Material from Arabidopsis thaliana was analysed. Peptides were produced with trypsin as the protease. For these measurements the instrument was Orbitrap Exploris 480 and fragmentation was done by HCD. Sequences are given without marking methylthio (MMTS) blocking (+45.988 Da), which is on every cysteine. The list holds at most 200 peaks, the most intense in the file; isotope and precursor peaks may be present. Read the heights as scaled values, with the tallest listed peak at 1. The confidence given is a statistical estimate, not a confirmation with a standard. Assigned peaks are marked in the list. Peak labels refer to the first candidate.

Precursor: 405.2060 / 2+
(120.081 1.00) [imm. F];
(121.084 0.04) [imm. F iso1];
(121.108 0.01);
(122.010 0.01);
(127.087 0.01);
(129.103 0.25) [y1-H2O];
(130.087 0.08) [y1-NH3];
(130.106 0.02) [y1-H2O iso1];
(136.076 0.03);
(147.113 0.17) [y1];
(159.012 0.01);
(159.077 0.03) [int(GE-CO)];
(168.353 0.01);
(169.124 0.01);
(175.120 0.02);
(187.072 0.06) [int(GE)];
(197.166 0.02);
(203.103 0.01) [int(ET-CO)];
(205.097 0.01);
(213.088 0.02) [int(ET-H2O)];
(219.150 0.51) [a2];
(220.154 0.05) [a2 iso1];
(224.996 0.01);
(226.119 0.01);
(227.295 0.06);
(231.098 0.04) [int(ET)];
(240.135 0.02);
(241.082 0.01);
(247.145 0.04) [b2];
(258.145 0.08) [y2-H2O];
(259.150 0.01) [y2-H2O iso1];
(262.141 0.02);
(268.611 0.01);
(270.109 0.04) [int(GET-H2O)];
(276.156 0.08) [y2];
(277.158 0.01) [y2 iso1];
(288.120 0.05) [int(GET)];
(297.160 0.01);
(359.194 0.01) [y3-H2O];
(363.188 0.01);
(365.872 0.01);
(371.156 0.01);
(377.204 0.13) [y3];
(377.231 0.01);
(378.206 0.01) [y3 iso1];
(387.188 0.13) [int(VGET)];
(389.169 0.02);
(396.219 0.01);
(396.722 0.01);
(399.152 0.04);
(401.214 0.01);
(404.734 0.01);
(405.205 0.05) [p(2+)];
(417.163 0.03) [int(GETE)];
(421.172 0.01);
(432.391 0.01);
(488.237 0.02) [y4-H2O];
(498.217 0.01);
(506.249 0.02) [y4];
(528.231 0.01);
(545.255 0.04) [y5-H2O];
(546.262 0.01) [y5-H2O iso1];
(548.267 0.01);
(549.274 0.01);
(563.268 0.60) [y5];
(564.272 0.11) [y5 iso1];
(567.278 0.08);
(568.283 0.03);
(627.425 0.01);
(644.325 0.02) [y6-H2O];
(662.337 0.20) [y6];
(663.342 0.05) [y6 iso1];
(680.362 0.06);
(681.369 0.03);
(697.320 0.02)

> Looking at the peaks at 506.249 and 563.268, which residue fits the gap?
A gap of 57.019 fits glycine (G), residue mass 57.021.

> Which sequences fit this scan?
FVGETEK, probability 99%

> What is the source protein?
Vesicle-fusing ATPase (NSF, Q9M0Y8), residues 291 to 297 (other genes whose proteins hold it: 2).

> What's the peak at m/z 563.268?
That's y5 at m/z 563.268, in other words the last 5 residues (GETEK), charge 1+.